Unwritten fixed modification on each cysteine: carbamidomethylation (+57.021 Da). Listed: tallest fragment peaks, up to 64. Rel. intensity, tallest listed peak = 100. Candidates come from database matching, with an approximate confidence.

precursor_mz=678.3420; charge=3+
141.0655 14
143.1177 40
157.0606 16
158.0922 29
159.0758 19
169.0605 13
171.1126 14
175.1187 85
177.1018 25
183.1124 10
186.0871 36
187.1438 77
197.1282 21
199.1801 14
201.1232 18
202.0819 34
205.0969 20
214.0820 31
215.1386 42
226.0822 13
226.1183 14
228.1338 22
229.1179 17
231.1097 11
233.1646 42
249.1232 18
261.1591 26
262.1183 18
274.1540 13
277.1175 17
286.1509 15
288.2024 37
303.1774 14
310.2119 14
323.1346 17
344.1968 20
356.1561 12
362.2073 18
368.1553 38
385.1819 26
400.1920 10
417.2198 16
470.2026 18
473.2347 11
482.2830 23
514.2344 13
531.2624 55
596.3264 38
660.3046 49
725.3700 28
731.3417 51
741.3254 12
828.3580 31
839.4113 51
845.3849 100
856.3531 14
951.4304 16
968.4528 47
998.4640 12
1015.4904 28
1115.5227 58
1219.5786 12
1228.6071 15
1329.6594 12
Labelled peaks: y1 +R (175.1187); y2 +Q (303.1774); y3 +N (417.2198); y4 +N (531.2624); y5 +E (660.3046); y6 +A (731.3417); y7 +N (845.3849); y9 +GI (1015.4904); y11 +GF (1219.5786); b2 +AS (159.0758); b5 +SNL (473.2347); y1-NH3 (158.0922); y2-NH3 (286.1509); y3-NH3 (400.1920); y4-NH3 (514.2344); y7-NH3 (828.3580); y9-NH3 (998.4640); b2-H2O (141.0655); GFG internal (262.1183)
Putative peptide: ASSNLDLLGFGINAENNQR (99%)
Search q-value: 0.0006
Precursor neutral mass: 2032.004 Da

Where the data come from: Protease for the digest: trypsin. Dissociation method: HCD.